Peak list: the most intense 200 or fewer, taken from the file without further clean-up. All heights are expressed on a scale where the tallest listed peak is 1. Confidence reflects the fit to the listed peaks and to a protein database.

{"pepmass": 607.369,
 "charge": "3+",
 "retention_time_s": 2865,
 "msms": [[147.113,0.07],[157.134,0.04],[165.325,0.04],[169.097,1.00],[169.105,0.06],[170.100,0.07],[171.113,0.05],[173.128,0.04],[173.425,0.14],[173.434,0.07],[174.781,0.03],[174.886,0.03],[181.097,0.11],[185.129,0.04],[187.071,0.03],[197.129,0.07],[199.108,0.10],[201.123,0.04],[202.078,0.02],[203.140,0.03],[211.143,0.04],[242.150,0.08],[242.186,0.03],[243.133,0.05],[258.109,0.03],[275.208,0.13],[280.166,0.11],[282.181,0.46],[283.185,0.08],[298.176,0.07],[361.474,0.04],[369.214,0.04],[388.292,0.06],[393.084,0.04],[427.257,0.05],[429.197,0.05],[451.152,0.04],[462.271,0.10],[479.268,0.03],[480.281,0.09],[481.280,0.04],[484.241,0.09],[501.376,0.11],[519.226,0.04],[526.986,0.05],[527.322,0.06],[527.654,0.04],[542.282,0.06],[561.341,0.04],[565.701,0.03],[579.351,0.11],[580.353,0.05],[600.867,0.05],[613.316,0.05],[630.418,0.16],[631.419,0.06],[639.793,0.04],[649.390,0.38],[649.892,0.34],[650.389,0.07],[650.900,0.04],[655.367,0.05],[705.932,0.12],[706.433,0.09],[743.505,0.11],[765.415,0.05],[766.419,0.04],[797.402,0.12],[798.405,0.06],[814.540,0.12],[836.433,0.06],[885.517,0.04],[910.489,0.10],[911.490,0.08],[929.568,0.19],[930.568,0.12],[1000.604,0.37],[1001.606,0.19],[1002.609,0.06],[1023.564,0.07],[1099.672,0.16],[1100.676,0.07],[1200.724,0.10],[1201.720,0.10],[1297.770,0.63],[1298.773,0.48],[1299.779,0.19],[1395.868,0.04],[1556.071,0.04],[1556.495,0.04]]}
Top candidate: GAIPALPTVADALELIKK, almost certain
PTMs: none | Theoretical neutral mass: 1819.0819 Da | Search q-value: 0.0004 | Organism: Beta vulgaris | Precursor neutral mass: 1819.085 Da
Ion assignments: 147.113 y1+, 242.150 b3+, 258.109 ADA internal, 275.208 y2+, 280.166 PTV-H2O internal, 282.181 AIP internal, 283.185 AIP internal iso1, 298.176 PTV internal, 369.214 PTVA internal, 388.292 y3+, 427.257 ALEL internal, 429.197 DALE internal, 480.281 PALPT internal, 481.280 PALPT internal iso1, 484.241 PTVAD internal, 501.376 y4+, 526.986 y15+++, 527.322 y15+++ iso1, 527.654 y15+++ iso2, 579.351 PALPTV internal, 580.353 PALPTV internal iso1, 600.867 y11++, 630.418 y5+, 631.419 y5+ iso1, 649.390 y12++, 649.892 y12++ iso1, 650.389 y12++ iso2, 705.932 y13++, 706.433 y13++ iso1, 743.505 y6+, 814.540 y7+, 929.568 y8+, 930.568 y8+ iso1, 1000.604 y9+, 1001.606 y9+ iso1, 1002.609 y9+ iso2, 1099.672 y10+, 1100.676 y10+ iso1, 1200.724 y11+, 1201.720 y11+ iso1, 1297.770 y12+, 1298.773 y12+ iso1, 1299.779 y12+ iso2

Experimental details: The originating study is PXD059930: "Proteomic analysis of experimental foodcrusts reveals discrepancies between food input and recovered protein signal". Proteins were cut into peptides with trypsin. MS instrument: Orbitrap Fusion | fragmentation: HCD.